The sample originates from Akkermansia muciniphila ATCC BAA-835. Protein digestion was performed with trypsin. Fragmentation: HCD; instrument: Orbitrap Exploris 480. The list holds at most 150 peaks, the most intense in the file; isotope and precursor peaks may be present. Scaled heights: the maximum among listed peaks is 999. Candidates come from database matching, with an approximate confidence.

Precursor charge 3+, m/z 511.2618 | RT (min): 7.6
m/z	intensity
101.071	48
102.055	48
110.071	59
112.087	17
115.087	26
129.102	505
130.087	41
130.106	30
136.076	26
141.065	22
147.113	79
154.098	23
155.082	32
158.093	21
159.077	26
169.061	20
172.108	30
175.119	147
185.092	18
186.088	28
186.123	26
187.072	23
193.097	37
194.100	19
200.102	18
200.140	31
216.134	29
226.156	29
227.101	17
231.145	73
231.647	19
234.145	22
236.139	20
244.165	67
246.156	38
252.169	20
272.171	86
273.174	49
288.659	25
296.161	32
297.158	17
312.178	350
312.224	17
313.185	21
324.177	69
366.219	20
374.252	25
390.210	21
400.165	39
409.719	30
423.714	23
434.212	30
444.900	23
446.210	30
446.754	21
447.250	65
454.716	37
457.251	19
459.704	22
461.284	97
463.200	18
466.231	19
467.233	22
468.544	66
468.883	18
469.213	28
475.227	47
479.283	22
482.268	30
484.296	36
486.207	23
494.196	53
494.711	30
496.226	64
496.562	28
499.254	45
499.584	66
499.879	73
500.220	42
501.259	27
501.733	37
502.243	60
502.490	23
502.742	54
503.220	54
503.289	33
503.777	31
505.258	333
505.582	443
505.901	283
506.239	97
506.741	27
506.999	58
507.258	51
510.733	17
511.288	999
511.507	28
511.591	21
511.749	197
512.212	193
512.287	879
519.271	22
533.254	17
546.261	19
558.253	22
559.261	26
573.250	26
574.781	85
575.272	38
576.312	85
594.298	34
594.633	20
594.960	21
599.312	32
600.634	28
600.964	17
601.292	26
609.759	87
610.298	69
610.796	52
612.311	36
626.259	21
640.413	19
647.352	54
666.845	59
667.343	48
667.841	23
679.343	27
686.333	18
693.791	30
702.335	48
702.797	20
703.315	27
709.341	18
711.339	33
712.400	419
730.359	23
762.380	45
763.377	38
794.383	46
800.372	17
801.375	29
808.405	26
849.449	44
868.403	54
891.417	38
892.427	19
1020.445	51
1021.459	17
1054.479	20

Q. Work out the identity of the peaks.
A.
m/z 175.119: y1 +R
m/z 246.156: y2 +A
m/z 374.252: y3 +K
m/z 461.284: y4 +S
m/z 231.145: y4++
m/z 576.312: y5 +D
m/z 288.659: y5++
m/z 647.352: y6 +A
m/z 324.177: y6++
m/z 762.380: y7 +D
m/z 891.417: y8 +E
m/z 446.210: y8++
m/z 1020.445: y9 +E
m/z 574.781: y10++ +K
m/z 610.298: y11++ +A
m/z 666.845: y12++ +L
m/z 444.900: y12+++
m/z 200.102: b2 +QA
m/z 313.185: b3 +L
m/z 679.343: b13++
m/z 158.093: y1-NH3
m/z 501.733: y9-H2O++
m/z 601.292: y11-H2O++
m/z 296.161: b3-NH3
m/z 366.219: b4-H2O
m/z 312.178: b6-H2O++
m/z 868.403: b8-NH3
m/z 434.212: b8-H2O++
m/z 1054.479: b10-NH3
m/z 101.071: a1
m/z 172.108: a2
m/z 505.258: prec-H2O+++
m/z 505.582: prec-NH3+++
m/z 102.055: imm. E
m/z 112.087: imm. R-NH3
m/z 231.647: y4++ M+1
m/z 610.796: y11++ M+1
m/z 667.343: y12++ M+1
m/z 667.841: y12++ M+2
m/z 763.377: y7 M+1
m/z 892.427: y8 M+1

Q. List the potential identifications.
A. QALAKEEDADSKAR
Confidence: almost certain